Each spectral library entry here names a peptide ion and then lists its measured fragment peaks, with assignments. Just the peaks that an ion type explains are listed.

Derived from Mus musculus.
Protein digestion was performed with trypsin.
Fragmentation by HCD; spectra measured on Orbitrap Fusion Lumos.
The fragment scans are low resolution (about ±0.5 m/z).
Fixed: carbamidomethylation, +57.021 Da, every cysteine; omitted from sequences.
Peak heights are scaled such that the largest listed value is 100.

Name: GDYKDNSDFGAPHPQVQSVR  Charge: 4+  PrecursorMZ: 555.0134
120.07 54 immonium F
173.19 24 b2
175.15 12 y1
441.94 46 y12(3+)
476.17 22 y8(2+)
524.64 47 y9(2+)
588.51 100 y5 or y11(2+)
661.81 55 y12(2+)
682.67 34 y18(3+)
813.34 24 y7
Assignment confidence: 99%